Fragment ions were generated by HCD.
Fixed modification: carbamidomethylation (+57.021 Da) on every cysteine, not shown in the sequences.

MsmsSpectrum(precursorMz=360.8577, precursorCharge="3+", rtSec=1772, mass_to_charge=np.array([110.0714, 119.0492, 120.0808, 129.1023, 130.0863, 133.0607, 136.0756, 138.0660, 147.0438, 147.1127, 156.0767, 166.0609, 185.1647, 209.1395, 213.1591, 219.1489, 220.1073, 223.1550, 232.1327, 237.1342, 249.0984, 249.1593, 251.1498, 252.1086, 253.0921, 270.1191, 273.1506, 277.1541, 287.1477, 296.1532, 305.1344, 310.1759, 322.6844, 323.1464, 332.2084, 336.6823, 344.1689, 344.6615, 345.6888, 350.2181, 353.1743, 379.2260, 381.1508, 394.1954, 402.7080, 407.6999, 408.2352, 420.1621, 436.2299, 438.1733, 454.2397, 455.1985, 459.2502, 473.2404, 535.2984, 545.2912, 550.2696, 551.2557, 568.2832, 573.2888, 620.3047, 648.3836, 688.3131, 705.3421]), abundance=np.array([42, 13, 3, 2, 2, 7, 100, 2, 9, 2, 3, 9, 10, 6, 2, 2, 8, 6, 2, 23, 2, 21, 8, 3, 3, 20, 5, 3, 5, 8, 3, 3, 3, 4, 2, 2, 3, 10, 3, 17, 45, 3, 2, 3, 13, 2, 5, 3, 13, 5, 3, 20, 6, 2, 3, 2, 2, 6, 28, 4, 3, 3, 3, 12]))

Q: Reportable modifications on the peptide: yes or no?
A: No, nothing to report.

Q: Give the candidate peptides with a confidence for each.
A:
1. YIVHLGQHN: 0.99

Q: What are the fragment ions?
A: H immonium = 110.0714, y1 = 133.0607, Y immonium = 136.0756, int(IV-28) = 185.1647, int(VH-28) = 209.1395, int(IV) = 213.1591, int(HL-28) = 223.1550, int(VH) = 237.1342, a2 = 249.1593, int(HL) = 251.1498, y2-18 = 252.1086, y2-17 = 253.0921, y2 = 270.1191, b2 = 277.1541, int(GQH) = 323.1464, y6-17^2 = 344.6615, int(IVH) = 350.2181, y6^2 = 353.1743, y3-17 = 381.1508, y7-17^2 = 394.1954, y7^2 = 402.7080, int(HLGQ) = 436.2299, y4-17 = 438.1733, y4 = 455.1985, y8^2 = 459.2502, y5-17 = 551.2557, y5 = 568.2832, y6-17 = 688.3131, y6 = 705.3421